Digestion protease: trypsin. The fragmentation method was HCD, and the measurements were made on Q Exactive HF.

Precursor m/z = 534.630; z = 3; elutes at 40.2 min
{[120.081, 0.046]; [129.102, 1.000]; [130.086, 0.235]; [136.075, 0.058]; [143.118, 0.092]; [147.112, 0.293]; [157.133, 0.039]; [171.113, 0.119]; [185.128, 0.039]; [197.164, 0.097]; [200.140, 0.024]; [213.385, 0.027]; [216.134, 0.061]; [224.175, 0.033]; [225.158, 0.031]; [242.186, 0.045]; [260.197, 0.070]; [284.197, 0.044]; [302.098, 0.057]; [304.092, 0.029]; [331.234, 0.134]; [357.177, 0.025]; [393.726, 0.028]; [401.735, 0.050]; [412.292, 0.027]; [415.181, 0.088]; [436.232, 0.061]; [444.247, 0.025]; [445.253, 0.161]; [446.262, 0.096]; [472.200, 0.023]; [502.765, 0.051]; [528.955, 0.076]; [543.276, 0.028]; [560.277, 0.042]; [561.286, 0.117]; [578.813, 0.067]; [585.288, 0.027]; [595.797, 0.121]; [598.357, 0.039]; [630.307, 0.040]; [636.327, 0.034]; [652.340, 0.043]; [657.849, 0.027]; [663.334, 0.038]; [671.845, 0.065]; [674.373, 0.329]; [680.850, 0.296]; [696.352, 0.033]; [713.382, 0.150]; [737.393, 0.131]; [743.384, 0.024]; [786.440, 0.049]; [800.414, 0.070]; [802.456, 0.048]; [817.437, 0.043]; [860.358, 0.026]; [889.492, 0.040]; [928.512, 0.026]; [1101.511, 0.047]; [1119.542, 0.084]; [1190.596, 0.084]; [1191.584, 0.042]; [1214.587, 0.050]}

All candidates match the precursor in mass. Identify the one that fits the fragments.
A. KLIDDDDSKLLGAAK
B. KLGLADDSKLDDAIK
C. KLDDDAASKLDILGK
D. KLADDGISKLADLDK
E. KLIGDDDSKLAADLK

B

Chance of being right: 99%
Peak annotations: 129.102 y1-H2O | 130.086 y1-NH3 | 143.118 internal LG-CO | 147.112 y1 | 157.133 internal LA-CO | 171.113 internal LG | 185.128 internal LA | 216.134 internal SK | 224.175 b2-H2O | 225.158 b2-NH3 | 242.186 b2 | 260.197 y2 | 284.197 internal LGL | 302.098 internal ADD | 331.234 y3 | 357.177 internal GLAD | 401.735 y7²⁺ | 412.292 b4 | 415.181 internal LADD | 444.247 internal DSKL | 445.253 y8²⁺ | 446.262 y4 | 502.765 y9²⁺ | 528.955 p-NH3³⁺ | 543.276 y5-H2O | 560.277 y10²⁺ | 561.286 y5 | 578.813 b11²⁺ | 595.797 y11²⁺ | 598.357 b6 | 636.327 b12²⁺ | 652.340 y12²⁺ | 663.334 b13-NH3²⁺ | 671.845 b13²⁺ | 674.373 y6 | 680.850 y13²⁺ | 696.352 b7-NH3 | 713.382 b7 | 737.393 y14²⁺ | 800.414 b8 | 889.492 y8 | 928.512 b9 | 1119.542 y10 | 1190.596 y11